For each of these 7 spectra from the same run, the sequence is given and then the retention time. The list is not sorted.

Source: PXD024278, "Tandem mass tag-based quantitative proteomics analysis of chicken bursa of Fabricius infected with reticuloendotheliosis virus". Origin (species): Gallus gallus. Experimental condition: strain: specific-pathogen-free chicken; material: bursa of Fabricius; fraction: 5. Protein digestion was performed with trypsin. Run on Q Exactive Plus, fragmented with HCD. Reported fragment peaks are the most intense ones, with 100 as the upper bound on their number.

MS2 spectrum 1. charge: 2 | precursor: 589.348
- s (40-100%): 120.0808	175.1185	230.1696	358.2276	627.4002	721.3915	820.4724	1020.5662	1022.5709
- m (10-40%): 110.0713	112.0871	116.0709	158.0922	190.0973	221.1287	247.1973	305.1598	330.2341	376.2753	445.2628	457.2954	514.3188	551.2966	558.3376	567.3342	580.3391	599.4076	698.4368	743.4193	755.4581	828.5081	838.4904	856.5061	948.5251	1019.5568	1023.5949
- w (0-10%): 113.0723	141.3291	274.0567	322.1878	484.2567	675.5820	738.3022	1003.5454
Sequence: [TMT6plex]-QVGLAGTFR (99%)
Interpreted peaks: 112.0871 is immonium R-NH3 | 120.0808 is immonium F | 158.0922 is y1-NH3 | 175.1185 is y1 | 230.1696 is cleaved tag | 305.1598 is y2-NH3 | 322.1878 is y2 | 330.2341 is a1 | 358.2276 is b1 | 457.2954 is b2 | 514.3188 is b3 | 551.2966 is y5 | 580.3391 is parent-H2O++ | 599.4076 is a4 | 627.4002 is b4 | 698.4368 is b5 | 721.3915 is y7 | 755.4581 is b6 | 820.4724 is y8 | 828.5081 is a7 | 838.4904 is b7-H2O | 856.5061 is b7
Recorded at 19.5 min

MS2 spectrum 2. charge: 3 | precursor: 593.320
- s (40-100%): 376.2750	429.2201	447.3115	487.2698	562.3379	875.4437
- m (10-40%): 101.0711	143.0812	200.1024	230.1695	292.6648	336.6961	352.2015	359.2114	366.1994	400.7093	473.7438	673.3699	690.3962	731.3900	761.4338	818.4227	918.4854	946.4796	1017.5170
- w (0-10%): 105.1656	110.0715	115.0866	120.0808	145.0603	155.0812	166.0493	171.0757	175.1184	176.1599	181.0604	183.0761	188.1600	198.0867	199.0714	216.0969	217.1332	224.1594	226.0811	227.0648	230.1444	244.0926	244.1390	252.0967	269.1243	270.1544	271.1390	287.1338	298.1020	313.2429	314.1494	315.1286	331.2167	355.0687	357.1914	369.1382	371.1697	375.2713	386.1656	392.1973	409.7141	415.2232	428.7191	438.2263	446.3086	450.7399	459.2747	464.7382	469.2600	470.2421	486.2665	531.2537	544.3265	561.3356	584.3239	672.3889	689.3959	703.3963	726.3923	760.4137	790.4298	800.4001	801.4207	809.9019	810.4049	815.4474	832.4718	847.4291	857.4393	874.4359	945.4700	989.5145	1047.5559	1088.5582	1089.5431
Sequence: [TMT6plex]-EQPFSGAAAQDAK[TMT6plex] (99%)
Interpreted peaks: 101.0711 is immonium Q | 115.0866 is AA-CO internal | 120.0808 is immonium F | 143.0812 is AA internal | 145.0603 is SG internal | 198.0867 is SGA-H2O internal | 200.1024 is AQ internal | 216.0969 is SGA internal | 224.1594 is y2++ | 230.1695 is cleaved tag | 244.0926 is QD internal | 271.1390 is AAQ internal | 287.1338 is SGAA internal | 315.1286 is AQD internal | 331.2167 is a1 | 336.6961 is y4-H2O++ | 359.2114 is b1 | 376.2750 is y1 | 386.1656 is AAQD internal | 447.3115 is y2 | 459.2747 is a2 | 469.2600 is b2-H2O | 470.2421 is b2-NH3 | 487.2698 is b2 | 531.2537 is PFSGAA internal | 544.3265 is y3-H2O | 562.3379 is y3 | 584.3239 is b3 | 672.3889 is y4-H2O | 673.3699 is y4-NH3 | 690.3962 is y4 | 703.3963 is a4 | 731.3900 is b4 | 761.4338 is y5 | 790.4298 is a5 | 815.4474 is y6-NH3 | 818.4227 is b5 | 832.4718 is y6 | 857.4393 is b6-H2O | 875.4437 is b6 | 918.4854 is a7 | 946.4796 is b7 | 1017.5170 is b8 | 1047.5559 is y9 | 1088.5582 is b9
Recorded at 16.6 min

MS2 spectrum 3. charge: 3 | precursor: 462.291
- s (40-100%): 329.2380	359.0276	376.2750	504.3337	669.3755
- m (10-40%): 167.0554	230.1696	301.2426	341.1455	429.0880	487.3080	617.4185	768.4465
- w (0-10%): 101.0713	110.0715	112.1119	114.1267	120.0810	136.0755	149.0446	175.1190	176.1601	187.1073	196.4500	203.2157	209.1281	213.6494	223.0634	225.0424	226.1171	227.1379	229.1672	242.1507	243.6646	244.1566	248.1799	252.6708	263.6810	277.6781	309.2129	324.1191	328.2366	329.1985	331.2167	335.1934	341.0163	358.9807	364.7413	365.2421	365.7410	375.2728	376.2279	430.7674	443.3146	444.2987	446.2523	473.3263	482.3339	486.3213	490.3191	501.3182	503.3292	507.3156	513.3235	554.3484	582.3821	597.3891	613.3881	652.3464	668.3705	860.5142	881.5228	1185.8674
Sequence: [TMT6plex]-VPQDVLQK[TMT6plex] (99%)
Interpreted peaks: 101.0713 is immonium Q | 226.1171 is PQ internal | 230.1696 is cleaved tag | 242.1507 is LQ internal | 244.1566 is y2-NH3++ | 252.6708 is y2++ | 301.2426 is a1 | 309.2129 is y3++ | 329.2380 is b1 | 341.1455 is PQD internal | 376.2750 is y1 | 486.3213 is y2-H2O | 487.3080 is y2-NH3 | 504.3337 is y2 | 554.3484 is b3 | 617.4185 is y3 | 652.3464 is b4-NH3 | 669.3755 is b4 | 768.4465 is b5 | 881.5228 is b6
Recorded at 22.3 min

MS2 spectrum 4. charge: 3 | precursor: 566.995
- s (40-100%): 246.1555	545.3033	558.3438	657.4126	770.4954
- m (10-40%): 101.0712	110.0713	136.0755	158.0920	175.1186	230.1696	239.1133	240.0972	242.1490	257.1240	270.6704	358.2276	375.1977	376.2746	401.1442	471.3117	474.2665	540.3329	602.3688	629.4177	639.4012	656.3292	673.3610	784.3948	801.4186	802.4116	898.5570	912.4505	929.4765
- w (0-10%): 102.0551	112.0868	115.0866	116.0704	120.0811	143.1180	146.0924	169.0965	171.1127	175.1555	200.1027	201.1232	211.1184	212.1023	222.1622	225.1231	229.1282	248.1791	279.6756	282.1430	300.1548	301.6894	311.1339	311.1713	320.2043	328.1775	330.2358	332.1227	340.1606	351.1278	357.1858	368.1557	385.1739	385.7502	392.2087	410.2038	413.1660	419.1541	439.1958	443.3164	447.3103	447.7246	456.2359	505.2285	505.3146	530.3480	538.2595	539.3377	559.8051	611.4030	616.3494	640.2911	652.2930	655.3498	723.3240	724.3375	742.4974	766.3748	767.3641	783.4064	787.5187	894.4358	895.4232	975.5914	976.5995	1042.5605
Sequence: [TMT6plex]-QISVLQQQAVEAR (99%)
Interpreted peaks: 101.0712 is immonium Q | 102.0551 is immonium E | 112.0868 is immonium R-NH3 | 143.1180 is AV-CO internal | 158.0920 is y1-NH3 | 171.1127 is AV internal | 175.1186 is y1 | 200.1027 is QA internal | 201.1232 is IS internal | 229.1282 is y2-NH3 | 230.1696 is cleaved tag | 242.1490 is LQ internal | 246.1555 is y2 | 257.1240 is QQ internal | 282.1430 is AVE-H2O internal | 300.1548 is AVE internal | 328.1775 is y6-H2O++ | 330.2358 is a1 | 357.1858 is y3-H2O | 358.2276 is b1 | 375.1977 is y3 | 392.2087 is y7-H2O++ | 443.3164 is a2 | 456.2359 is y8-H2O++ | 471.3117 is b2 | 474.2665 is y4 | 530.3480 is a3 | 540.3329 is b3-H2O | 545.3033 is y5 | 558.3438 is b3 | 629.4177 is a4 | 639.4012 is b4-H2O | 655.3498 is y6-H2O | 656.3292 is y6-NH3 | 657.4126 is b4 | 673.3610 is y6 | 742.4974 is a5 | 770.4954 is b5 | 783.4064 is y7-H2O | 784.3948 is y7-NH3 | 801.4186 is y7 | 898.5570 is b6 | 912.4505 is y8-NH3 | 929.4765 is y8 | 1042.5605 is y9
Recorded at 20.4 min

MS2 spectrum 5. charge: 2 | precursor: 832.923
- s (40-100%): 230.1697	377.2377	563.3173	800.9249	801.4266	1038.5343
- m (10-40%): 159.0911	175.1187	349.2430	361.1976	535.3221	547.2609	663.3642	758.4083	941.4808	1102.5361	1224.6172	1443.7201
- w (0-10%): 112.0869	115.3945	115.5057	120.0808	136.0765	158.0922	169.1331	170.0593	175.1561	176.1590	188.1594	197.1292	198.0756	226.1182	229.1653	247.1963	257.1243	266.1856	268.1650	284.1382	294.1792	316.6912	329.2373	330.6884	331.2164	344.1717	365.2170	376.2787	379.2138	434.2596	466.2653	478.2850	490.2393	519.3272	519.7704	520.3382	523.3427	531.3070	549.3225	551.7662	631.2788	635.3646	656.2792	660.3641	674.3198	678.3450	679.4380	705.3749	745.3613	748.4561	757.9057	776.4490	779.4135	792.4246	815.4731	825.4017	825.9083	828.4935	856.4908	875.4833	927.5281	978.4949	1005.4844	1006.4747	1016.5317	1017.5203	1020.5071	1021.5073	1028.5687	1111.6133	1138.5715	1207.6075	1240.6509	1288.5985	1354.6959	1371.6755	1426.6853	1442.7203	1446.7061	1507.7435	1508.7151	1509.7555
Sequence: [TMT6plex]-FWPPVATM[Oxidation]EWR (99%)
Interpreted peaks: 112.0869 is immonium R-NH3 | 120.0808 is immonium F | 158.0922 is y1-NH3 | 159.0911 is immonium W | 175.1187 is y1 | 230.1697 is cleaved tag | 268.1650 is PVA internal | 294.1792 is PPV internal | 344.1717 is y2-NH3 | 349.2430 is a1 | 361.1976 is y2 | 365.2170 is PPVA internal | 377.2377 is b1 | 466.2653 is PPVAT internal | 490.2393 is y3 | 519.7704 is y9-CH4SO++ | 535.3221 is a2 | 551.7662 is y9++ | 563.3173 is b2 | 660.3641 is b3 | 674.3198 is y5-CH4SO | 745.3613 is y6-CH4SO | 800.9249 is parent-CH4SO++ | 801.4266 is parent-CH4SO++ M+1 | 828.4935 is a5 | 856.4908 is b5 | 927.5281 is b6 | 941.4808 is y8-CH4SO | 1005.4844 is y8 | 1028.5687 is b7 | 1038.5343 is y9-CH4SO | 1102.5361 is y9 | 1111.6133 is b8-CH4SO | 1224.6172 is y10-CH4SO | 1240.6509 is b9-CH4SO
Recorded at 31.0 min

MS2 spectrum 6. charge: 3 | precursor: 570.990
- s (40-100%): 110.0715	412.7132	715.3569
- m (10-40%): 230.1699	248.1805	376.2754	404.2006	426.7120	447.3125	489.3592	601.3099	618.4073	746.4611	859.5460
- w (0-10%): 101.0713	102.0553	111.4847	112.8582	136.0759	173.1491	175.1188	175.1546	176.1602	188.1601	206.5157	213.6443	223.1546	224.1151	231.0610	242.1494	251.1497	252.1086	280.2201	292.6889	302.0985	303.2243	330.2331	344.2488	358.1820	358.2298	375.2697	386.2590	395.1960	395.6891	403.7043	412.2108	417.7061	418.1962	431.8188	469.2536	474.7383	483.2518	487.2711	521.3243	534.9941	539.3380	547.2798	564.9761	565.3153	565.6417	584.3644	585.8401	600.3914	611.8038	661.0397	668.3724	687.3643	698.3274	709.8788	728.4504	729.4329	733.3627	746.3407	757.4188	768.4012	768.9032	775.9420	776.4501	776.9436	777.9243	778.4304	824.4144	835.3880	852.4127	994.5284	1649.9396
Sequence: [TMT6plex]-QENNHLQEIK[TMT6plex] (99%)
Interpreted peaks: 101.0713 is immonium Q | 102.0553 is immonium E | 110.0715 is immonium H | 223.1546 is HL-CO internal | 224.1151 is NH-CO internal | 230.1699 is cleaved tag | 242.1494 is LQ internal | 251.1497 is HL internal | 252.1086 is NH internal | 330.2331 is a1 | 358.2298 is b1 | 376.2754 is y1 | 417.7061 is b5-H2O++ | 418.1962 is b5-NH3++ | 426.7120 is b5++ | 474.7383 is b6-NH3++ | 483.2518 is b6++ | 487.2711 is b2 | 489.3592 is y2 | 547.2798 is b7++ | 565.3153 is parent-NH3+++ | 600.3914 is y3-H2O | 601.3099 is b3 | 611.8038 is b8++ | 618.4073 is y3 | 687.3643 is a4 | 698.3274 is b4-NH3 | 715.3569 is b4 | 728.4504 is y4-H2O | 729.4329 is y4-NH3 | 746.4611 is y4 | 835.3880 is b5-NH3 | 852.4127 is b5 | 859.5460 is y5
Recorded at 12.6 min

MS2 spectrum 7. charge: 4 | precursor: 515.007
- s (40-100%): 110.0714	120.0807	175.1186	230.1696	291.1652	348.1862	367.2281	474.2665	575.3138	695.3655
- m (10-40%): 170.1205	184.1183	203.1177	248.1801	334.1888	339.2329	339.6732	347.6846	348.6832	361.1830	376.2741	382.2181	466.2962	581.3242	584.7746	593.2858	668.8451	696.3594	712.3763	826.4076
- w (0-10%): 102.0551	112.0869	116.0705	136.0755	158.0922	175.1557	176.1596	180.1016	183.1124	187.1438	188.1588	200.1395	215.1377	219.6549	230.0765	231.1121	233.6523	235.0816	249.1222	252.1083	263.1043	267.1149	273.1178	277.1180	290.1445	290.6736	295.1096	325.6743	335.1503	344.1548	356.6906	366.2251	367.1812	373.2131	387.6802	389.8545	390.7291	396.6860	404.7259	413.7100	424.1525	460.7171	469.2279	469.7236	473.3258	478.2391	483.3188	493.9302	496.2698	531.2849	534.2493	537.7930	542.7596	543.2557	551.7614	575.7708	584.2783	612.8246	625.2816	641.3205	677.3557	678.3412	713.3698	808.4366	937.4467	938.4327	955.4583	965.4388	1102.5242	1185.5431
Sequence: [TMT6plex]-HVDNIM[Oxidation]FENHTIADR (99%)
Interpreted peaks: 102.0551 is immonium E | 110.0714 is immonium H | 112.0869 is immonium R-NH3 | 120.0807 is immonium F | 158.0922 is y1-NH3 | 175.1186 is y1 | 184.1183 is b1++ | 187.1438 is TI-CO internal | 215.1377 is TI internal | 230.0765 is DN internal | 230.1696 is cleaved tag | 233.6523 is b2++ | 249.1222 is FE-CO internal | 252.1083 is NH internal | 267.1149 is M[Oxidation]F-CO internal | 273.1178 is y2-NH3 | 277.1180 is FE internal | 290.1445 is y2 | 291.1652 is b3++ | 295.1096 is M[Oxidation]F internal | 339.2329 is a1 | 339.6732 is b4-NH3++ | 344.1548 is y3-NH3 | 347.6846 is y6-H2O++ | 348.1862 is b4++ | 356.6906 is y6++ | 361.1830 is y3 | 367.2281 is b1 | 404.7259 is b5++ | 413.7100 is y7++ | 424.1525 is M[Oxidation]FE internal | 466.2962 is b2 | 469.2279 is y8-H2O++ | 469.7236 is y8-NH3++ | 474.2665 is y4 | 478.2391 is b6++ | 542.7596 is y9-H2O++ | 543.2557 is y9-NH3++ | 551.7614 is y9++ | 575.3138 is y5 | 581.3242 is b3 | 593.2858 is y10-CH4SO++ | 625.2816 is y10++ | 677.3557 is b4-H2O | 678.3412 is b4-NH3 | 695.3655 is b4 | 712.3763 is y6 | 826.4076 is y7 | 937.4467 is y8-H2O | 938.4327 is y8-NH3 | 955.4583 is y8 | 1102.5242 is y9
Recorded at 15.1 min